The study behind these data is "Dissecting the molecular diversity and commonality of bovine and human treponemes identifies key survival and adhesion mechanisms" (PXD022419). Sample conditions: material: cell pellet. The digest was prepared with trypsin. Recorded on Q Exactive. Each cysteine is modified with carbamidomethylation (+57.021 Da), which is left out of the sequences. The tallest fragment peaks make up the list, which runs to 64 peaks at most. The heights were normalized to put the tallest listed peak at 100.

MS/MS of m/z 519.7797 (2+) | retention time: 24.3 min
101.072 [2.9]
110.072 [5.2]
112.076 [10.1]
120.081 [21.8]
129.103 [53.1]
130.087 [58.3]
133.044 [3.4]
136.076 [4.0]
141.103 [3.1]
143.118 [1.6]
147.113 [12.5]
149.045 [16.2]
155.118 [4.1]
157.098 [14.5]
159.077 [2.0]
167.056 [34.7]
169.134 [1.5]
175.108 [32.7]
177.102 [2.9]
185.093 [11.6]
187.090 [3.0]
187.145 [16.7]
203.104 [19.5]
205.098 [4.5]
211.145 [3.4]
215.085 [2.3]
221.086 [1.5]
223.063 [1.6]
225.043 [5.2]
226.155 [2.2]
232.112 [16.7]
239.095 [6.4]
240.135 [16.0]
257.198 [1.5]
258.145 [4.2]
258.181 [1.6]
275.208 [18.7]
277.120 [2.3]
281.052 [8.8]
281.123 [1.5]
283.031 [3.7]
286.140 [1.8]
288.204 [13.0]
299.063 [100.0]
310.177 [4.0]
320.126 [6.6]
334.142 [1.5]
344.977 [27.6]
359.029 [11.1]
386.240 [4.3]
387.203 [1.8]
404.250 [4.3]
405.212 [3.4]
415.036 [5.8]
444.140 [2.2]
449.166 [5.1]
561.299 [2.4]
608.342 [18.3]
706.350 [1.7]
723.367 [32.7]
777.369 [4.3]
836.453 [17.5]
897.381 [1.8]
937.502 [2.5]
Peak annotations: 120.08 (imm F); 129.10 (y1-18); 130.09 (y1-17); 147.11 (y1); 175.11 (a2); 185.09 (b2-18); 203.10 (b2); 257.20 (y2-18); 258.18 (y2-17); 275.21 (y2); 286.14 (int(IDG)); 320.13 (int(DGF)); 334.14 (int(GFE)); 386.24 (y3-18); 387.20 (int(FEK-18)); 404.25 (y3); 405.21 (int(FEK)); 449.17 (int(DGFE)); 608.34 (y5); 723.37 (y6); 836.45 (y7); 937.50 (y8)
Rank 1: TTIDGFEKK
Estimated probability: 0.99
Not ruled out: n/a
Molecular formula: C46H75N11O16
Precursor error: +5.3 ppm
Intensity explained: 47%
Bonds covered: 7 of 8
Measured neutral mass: 1037.545 Da
Order not shown by the fragments: G5-F6